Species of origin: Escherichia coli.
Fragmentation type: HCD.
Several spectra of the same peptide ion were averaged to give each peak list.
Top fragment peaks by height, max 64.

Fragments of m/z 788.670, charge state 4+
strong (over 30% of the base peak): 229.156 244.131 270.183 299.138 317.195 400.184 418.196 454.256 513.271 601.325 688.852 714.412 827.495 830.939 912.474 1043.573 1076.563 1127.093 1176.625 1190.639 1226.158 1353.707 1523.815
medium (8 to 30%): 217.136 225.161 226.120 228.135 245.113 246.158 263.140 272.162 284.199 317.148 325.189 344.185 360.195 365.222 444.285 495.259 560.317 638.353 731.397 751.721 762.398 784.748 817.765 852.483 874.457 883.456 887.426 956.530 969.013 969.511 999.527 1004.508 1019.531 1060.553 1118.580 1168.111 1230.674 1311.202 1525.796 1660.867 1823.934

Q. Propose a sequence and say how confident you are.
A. STQTLGLVVTNTLYHGIYFSELLFHAAR, probability 0.99

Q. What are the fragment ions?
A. 601.33 = y5 | 1127.09 = y19++ | 1176.63 = y20++ | 270.18 = int. GLV | 714.41 = y6 | 454.26 = y4 | 1523.82 = y13 | 400.18 = b4-H2O | 1353.71 = y11 | 1043.57 = y9 | 830.94 = y14++ | 418.20 = b4 | 1226.16 = y21++ | 1076.56 = y18++ | 299.14 = b3-H2O | 1190.64 = y10 | 827.50 = y7 | 912.47 = y15++ | 317.20 = y3 | 513.27 = b5-H2O | 272.16 = int. TLG | 1660.87 = y14 | 969.51 = b26+++ | 1118.58 = y19-NH3++ | 317.15 = b3 | 1019.53 = y17++ | 956.53 = y8 | 284.20 = int. LGL | 1168.11 = y20-NH3++ | 246.16 = y2 | 751.72 = y19+++ | 1311.20 = y23++ | 762.40 = y13++ | 784.75 = y20+++ | 1823.93 = y15 | 969.01 = y16++ | 817.77 = y21+++

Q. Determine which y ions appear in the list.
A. y2, y3, y4, y5, y6, y7, y8, y9, y10, y11, y13, y14, y15, y16, y17, y18, y19, y20, y21 and y23.

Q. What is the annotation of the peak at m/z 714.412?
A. The signal at m/z 714.412 corresponds to y6, namely the last 6 residues (LFHAAR), charge 1+.

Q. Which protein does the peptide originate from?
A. HTH-type transcriptional regulator AscG (ascG, P24242), residues 58 to 85.

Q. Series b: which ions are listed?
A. b3, b4 and b26.